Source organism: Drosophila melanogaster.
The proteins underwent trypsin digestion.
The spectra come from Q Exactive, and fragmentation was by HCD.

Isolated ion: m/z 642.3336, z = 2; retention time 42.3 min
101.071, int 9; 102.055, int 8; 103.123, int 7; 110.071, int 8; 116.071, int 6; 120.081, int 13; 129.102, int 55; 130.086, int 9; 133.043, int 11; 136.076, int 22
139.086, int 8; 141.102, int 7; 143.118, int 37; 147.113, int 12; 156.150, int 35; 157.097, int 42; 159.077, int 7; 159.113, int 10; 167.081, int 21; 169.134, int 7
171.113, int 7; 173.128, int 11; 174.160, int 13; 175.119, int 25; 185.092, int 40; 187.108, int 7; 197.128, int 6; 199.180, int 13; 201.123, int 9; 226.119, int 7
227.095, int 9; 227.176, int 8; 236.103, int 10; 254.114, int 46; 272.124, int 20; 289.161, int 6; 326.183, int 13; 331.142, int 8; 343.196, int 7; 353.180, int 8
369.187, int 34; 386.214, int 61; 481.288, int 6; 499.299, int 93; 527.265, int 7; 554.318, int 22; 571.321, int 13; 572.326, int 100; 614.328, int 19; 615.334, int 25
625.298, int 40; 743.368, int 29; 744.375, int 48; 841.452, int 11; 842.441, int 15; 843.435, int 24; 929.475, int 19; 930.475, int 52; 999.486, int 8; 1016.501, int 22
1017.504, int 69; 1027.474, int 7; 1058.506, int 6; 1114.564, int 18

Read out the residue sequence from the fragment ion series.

Precursor record: m/z 642.3336 | charge 2+ | neutral mass 1282.653 Da.

y series, reading in from the C-terminus, initial value water plus a proton (19.018):
y1 175.119: +156.101 = R
y? 289.161: +114.042 = a gap consistent with N, or G + G
y? 386.214: +97.053 = P
y? 499.299: +113.085 = L/I
y? 614.328: +115.029 = D
y? 743.368: +129.040 = E
y? 842.441: +99.073 = V
y? 929.475: +87.034 = S
y? 1016.501: +87.026 = S
Step from the last y ion to MH+: 267.16 = a gap that this step does not resolve

These steps get as far as <gap 267.16>SSVEDLP<gap 114.042>R, leaving the gaps open. I and L are not distinguished.

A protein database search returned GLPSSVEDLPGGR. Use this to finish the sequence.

267.16 = GLP (calculated 267.158)
114.042 = GG (calculated 114.043)
Whole peptide: calculated 1282.652 Da, measured 1282.653.

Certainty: firm, 99%
Peak labels:
102.055: immonium E
143.118: a2
171.113: b2
175.119: y1
254.114: int PSS-18
272.124: int PSS
289.161: y3
369.187: y4-17
386.214: y4
499.299: y5
614.328: y6
743.368: y7
842.441: y8
929.475: y9
999.486: y10-17
1016.501: y10